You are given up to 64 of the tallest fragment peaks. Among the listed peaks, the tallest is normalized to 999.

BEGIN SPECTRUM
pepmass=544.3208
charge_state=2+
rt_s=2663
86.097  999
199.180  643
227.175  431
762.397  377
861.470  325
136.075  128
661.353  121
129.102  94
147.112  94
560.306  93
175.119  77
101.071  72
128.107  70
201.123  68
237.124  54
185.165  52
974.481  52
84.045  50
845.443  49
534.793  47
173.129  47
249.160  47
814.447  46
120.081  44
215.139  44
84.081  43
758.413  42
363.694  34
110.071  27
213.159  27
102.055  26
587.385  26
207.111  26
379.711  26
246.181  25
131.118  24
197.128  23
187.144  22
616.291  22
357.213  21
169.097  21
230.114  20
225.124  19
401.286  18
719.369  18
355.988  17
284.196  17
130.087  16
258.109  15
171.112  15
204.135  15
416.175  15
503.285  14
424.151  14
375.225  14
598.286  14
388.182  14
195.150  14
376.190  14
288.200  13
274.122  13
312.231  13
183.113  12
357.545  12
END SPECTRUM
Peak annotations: y1 +K (147.112) | y2 +V (246.181) | y3 +E (375.225) | y4 +Q (503.285) | y5 +G (560.306) | y6 +T (661.353) | y7 +T (762.397) | y8 +V (861.470) | b2 +LL (227.175) | y1-H2O (129.102) | y1-NH3 (130.087) | y3-H2O (357.213) | a2 (199.180) | internal-VT-CO (173.129) | internal-VT-H2O (183.113) | internal-LV-CO (185.165) | internal-VT (201.123) | internal-LV (213.159) | internal-QE-CO (230.114) | internal-QE (258.109) | internal-TTGQ (388.182) | internal-TGQE (416.175) | E-H2O immonium (84.045) | K-NH3 immonium (84.081) | L/I immonium (86.097) | Q immonium (101.071) | E immonium (102.055)
Top candidate: LLVTTGQEVK
P(correct): 99%
Lower-ranked matches: -
PTMs: none
Elemental formula: C48H86N12O16
Theoretical neutral mass: 1086.6285 Da
Precursor mass error: -1.3 ppm
Cleavages seen: 8 of 9
Protein match: Exportin-2 (CSE1L, P55060)
Protein's organism: Homo sapiens

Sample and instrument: The sample derives from Homo sapiens. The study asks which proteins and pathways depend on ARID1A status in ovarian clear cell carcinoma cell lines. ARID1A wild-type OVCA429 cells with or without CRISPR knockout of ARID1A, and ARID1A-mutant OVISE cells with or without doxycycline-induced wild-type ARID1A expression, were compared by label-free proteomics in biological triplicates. Ions fragmented via HCD.